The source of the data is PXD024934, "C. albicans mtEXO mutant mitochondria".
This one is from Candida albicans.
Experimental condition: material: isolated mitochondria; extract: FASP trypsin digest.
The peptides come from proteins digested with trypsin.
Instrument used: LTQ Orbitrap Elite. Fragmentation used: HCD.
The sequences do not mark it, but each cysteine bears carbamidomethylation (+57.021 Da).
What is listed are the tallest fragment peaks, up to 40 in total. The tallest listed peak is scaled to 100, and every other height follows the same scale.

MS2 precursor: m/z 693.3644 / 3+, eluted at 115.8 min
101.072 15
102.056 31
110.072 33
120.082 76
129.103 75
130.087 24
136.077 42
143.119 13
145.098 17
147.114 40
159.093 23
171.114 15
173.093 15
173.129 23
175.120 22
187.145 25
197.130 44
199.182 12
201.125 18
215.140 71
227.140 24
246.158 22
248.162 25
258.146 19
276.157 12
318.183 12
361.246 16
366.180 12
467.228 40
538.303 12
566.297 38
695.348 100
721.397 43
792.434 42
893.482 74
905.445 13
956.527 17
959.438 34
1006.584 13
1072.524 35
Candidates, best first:
  LKDEN[Deamidated]DVSGLITASCLLTK	favoured
Annotation: {"immonium E": 102.056, "y1-H2O": 129.103, "y1-NH3": 130.087, "y1": 147.114, "y2": 248.162, "internal SGL": 258.146, "y3": 361.246, "y6": 721.397, "y7": 792.434, "y8": 893.482, "b9": 959.438, "b10": 1072.524}